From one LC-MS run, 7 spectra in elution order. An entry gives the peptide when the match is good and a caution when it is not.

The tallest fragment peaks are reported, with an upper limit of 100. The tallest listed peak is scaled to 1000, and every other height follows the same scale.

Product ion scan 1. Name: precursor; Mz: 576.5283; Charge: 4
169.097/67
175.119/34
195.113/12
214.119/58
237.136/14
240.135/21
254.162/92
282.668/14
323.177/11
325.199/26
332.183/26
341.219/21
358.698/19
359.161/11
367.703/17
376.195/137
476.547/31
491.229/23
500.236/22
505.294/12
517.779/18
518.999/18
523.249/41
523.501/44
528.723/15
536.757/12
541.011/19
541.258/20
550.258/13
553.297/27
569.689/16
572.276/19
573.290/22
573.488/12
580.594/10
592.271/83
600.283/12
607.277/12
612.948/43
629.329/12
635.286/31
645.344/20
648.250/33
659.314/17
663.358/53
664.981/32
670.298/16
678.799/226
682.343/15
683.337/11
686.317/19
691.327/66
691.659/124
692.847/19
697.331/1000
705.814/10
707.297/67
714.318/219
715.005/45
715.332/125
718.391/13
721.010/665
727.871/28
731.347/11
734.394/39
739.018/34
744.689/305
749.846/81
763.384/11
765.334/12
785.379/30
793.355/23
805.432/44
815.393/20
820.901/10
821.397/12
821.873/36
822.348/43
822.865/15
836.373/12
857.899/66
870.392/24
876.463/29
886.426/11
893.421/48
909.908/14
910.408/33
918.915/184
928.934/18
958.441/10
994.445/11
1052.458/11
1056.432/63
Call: AAAPRPPGSAASGRPHDDTDSNR - confident
Marked peaks:
175.119 → y1
376.195 → y3
491.229 → y4
592.271 → y5
707.297 → y6
1056.432 → y9
528.723 → y9^2
635.286 → y11^2
678.799 → y12^2
714.318 → y13^2
476.547 → y13^3
749.846 → y14^2
793.355 → y15^2
821.873 → y16^2
870.392 → y17^2
580.594 → y17^3
918.915 → y18^2
612.948 → y18^3
664.981 → y19^3
697.331 → y20^3
523.249 → y20^4
721.010 → y21^3
541.011 → y21^4
744.689 → y22^3
214.119 → b3
282.668 → b6^2
805.432 → b9
876.463 → b10
517.779 → b12^2
705.814 → y13-17^2
909.908 → y18-18^2
910.408 → y18-17^2
572.276 → p-17^4
169.097 → internal AP
195.113 → internal PP
240.135 → internal AAP
254.162 → internal PR
325.199 → internal APR
523.501 → y20^4 M+1
541.258 → y21^4 M+1

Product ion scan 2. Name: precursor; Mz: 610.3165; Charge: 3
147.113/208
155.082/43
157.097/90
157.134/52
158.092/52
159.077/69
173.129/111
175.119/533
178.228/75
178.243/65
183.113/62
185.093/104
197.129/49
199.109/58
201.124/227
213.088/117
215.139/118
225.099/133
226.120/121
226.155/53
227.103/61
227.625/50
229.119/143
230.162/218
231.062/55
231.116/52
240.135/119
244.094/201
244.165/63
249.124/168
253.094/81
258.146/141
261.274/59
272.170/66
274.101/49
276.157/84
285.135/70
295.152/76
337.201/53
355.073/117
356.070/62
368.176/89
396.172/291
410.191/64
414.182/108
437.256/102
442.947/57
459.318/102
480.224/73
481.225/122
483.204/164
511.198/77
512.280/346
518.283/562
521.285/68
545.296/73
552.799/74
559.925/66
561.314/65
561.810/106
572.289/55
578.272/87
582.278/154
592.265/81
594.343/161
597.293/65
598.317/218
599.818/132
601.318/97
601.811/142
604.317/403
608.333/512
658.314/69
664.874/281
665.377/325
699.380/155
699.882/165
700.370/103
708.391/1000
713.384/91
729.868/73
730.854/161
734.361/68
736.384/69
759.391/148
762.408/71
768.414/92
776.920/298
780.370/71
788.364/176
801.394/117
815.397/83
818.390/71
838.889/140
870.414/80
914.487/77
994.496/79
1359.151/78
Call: EFHSIGVQVEEDKRR - probable
Marked peaks:
175.119 → y1
459.318 → y3
230.162 → y3^2
608.333 → y10^2
664.874 → y11^2
708.391 → y12^2
776.920 → y13^2
518.283 → y13^3
414.182 → b3
158.092 → y1-17
815.397 → y6-17
914.487 → y7-17
521.285 → y8-18^2
599.818 → y10-17^2
699.380 → y12-18^2
699.882 → y12-17^2
768.414 → y13-17^2
396.172 → b3-18
483.204 → b4-18
249.124 → a2
604.317 → p-18^3
240.135 → internal SIG-18
258.146 → internal SIG
665.377 → y11^2 M+1

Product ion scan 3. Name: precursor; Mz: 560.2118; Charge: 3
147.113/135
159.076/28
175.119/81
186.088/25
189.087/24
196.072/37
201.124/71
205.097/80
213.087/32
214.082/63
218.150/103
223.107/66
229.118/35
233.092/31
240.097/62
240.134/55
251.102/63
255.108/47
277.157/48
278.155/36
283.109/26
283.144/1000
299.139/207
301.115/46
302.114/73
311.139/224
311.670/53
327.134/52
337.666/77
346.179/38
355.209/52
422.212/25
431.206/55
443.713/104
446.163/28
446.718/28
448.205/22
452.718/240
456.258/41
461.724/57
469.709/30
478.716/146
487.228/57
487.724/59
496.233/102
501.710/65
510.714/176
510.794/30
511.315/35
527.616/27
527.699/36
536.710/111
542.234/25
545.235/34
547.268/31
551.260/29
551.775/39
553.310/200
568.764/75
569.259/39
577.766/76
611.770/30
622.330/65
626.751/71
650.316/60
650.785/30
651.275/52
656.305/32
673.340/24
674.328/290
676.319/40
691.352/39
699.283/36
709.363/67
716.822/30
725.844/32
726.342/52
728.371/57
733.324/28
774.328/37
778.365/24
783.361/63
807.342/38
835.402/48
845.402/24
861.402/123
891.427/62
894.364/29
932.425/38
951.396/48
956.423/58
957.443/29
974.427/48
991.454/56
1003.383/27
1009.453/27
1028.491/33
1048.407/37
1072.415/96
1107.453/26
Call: FYYSS(ph)GSSS(ph)PTHAK - likely or FYYS(ph)SGSSS(ph)PTHAK - unlikely or FYYSSGS(ph)SS(ph)PTHAK - unlikely or FYY(ph)SSGSSS(ph)PTHAK - unlikely
Positional isomers that this scan does not fully resolve.
Marked peaks (best match):
147.113 → y1
218.150 → y2
355.209 → y3
456.258 → y4
553.310 → y5
277.157 → y5^2
807.342 → y7
894.364 → y8
951.396 → y9
311.139 → b2
201.124 → y2-17
622.330 → y6-98
311.670 → y6-98^2
709.363 → y7-98
510.714 → y10-98^2
1107.453 → y11-98
283.144 → a2

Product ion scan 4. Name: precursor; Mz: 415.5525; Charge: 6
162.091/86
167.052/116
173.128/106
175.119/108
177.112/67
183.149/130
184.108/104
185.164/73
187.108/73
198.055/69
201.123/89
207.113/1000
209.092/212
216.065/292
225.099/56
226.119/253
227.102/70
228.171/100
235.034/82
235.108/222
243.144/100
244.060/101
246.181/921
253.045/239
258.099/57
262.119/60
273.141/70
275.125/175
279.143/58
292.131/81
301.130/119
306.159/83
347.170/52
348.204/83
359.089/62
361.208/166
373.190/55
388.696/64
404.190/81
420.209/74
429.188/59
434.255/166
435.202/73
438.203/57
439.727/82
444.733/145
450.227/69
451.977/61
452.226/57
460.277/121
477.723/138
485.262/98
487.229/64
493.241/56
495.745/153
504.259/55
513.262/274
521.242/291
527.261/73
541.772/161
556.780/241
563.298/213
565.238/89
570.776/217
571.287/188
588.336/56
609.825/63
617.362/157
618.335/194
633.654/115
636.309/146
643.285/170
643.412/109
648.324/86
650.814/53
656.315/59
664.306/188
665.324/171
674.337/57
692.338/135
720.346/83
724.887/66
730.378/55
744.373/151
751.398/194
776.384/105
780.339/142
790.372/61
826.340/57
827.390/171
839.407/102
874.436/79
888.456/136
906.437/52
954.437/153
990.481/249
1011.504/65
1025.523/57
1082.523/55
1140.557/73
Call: ISFNKPESHGGVPIHHYQVDVK - confident
Marked peaks:
246.181 → y2
361.208 → y3
460.277 → y4
588.336 → y5
751.398 → y6
888.456 → y7
444.733 → y7^2
1025.523 → y8
513.262 → y8^2
618.335 → y10^2
724.887 → y13^2
633.654 → y17^3
201.123 → b2
228.171 → y2-18
504.259 → y8-18^2
173.128 → a2
348.204 → internal PIH
429.188 → internal HYQ
485.262 → internal PIHH
565.238 → internal PESHGG
648.324 → internal PIHHY
776.384 → internal PIHHYQ

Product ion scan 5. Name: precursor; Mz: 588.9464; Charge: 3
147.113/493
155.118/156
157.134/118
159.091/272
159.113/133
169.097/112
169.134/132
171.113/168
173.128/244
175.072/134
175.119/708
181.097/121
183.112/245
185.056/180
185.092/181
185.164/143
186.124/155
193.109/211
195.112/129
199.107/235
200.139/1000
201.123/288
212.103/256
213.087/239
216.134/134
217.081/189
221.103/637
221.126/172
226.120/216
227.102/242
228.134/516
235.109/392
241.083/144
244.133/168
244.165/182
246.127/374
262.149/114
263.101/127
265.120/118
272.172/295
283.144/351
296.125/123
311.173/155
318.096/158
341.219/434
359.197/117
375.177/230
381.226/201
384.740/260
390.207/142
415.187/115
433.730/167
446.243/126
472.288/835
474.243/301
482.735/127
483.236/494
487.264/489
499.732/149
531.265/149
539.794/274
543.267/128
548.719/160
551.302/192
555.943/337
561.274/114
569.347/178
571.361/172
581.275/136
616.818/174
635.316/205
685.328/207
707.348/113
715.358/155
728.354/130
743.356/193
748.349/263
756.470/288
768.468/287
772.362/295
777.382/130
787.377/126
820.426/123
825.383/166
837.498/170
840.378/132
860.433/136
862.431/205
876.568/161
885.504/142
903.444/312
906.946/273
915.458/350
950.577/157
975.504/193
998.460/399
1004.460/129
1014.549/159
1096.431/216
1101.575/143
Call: NILVQTPESES(ph)PQSR - probable or NILVQTPES(ph)ESPQSR - unlikely
Positional isomers that this scan does not fully resolve.
Marked peaks (best match):
175.119 → y1
262.149 → y2
390.207 → y3
487.264 → y4
244.133 → y4^2
1096.431 → y9
548.719 → y9^2
228.134 → b2
341.219 → b3
685.328 → y6-98
772.362 → y7-98
998.460 → y9-98
499.732 → y9-98^2
200.139 → a2

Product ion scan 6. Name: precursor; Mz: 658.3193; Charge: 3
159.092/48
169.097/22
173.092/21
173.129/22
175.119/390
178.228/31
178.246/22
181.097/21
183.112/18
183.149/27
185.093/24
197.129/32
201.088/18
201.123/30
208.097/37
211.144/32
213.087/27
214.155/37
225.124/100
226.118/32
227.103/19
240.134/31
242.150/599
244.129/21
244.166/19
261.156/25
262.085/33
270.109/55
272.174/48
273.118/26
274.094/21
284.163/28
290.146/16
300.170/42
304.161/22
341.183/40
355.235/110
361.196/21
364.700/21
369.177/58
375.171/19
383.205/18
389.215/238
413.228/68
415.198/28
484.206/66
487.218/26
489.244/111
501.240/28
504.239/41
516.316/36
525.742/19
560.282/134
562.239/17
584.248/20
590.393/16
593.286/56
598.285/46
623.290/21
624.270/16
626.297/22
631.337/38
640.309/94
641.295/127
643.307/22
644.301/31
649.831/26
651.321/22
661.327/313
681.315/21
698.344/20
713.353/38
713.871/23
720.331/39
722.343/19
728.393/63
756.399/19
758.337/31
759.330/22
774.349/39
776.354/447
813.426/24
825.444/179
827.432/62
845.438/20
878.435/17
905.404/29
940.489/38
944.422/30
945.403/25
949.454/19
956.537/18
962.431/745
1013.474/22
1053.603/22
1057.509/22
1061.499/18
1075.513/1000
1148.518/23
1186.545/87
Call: KDGENVMMKDPPDLLDR - confident
Marked peaks:
175.119 → y1
290.146 → y2
516.316 → y4
631.337 → y5
728.393 → y6
364.700 → y6^2
825.444 → y7
413.228 → y7^2
940.489 → y8
244.129 → b2
643.307 → b6
774.349 → b7
1148.518 → b10
623.290 → b11^2
273.118 → y2-17
226.118 → b2-18
227.103 → b2-17
720.331 → b13-18^2
Another precursor seems to contribute: LQIWDTAGQER, 2+, precursor 658.83. Ions: b2 242.150, y2 304.161, b3 355.235, y4 489.244, y5 560.282, y6 661.327, y7 776.354, y8 962.431, y9 1075.513

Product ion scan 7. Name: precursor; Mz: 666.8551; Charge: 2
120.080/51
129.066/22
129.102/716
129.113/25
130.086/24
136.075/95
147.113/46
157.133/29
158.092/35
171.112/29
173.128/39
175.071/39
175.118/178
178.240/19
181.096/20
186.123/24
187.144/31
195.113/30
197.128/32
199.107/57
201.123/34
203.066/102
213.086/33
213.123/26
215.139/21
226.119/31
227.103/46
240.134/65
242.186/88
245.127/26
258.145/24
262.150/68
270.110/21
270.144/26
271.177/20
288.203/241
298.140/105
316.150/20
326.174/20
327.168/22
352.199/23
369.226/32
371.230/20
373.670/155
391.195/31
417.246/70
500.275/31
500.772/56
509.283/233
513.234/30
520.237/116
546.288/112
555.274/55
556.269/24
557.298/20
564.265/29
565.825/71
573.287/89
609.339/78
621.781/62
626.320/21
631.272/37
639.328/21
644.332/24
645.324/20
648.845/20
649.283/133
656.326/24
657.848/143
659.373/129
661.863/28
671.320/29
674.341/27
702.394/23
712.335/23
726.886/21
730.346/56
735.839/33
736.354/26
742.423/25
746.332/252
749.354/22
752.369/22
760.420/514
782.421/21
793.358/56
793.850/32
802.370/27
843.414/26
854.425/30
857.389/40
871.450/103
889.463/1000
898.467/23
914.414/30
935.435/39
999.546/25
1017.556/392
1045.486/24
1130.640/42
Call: DSLKETIEELR - confident
Marked peaks:
175.118 → y1
288.203 → y2
417.246 → y3
546.288 → y4
659.373 → y5
760.420 → y6
889.463 → y7
1017.556 → y8
509.283 → y8^2
1130.640 → y9
565.825 → y9^2
609.339 → y10^2
203.066 → b2
316.150 → b3
573.287 → b5
674.341 → b6
158.092 → y1-17
271.177 → y2-17
871.450 → y7-18
999.546 → y8-18
500.275 → y8-18^2
500.772 → y8-17^2
298.140 → b3-18
555.274 → b5-18
656.326 → b6-18
175.071 → a2
657.848 → p-18^2
173.128 → internal SL-28
187.144 → internal TI-28
197.128 → internal TI-18
201.123 → internal SL
215.139 → internal TI
240.134 → internal KE-18
242.186 → internal LK
258.145 → internal KE
371.230 → internal LKE
129.113 → R immonium

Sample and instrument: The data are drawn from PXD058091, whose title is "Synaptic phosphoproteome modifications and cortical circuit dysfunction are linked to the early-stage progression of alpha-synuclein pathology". This sample is of Mus musculus origin. Protein digestion was performed with trypsin. Instrument and fragmentation method: Orbitrap Fusion Lumos, HCD.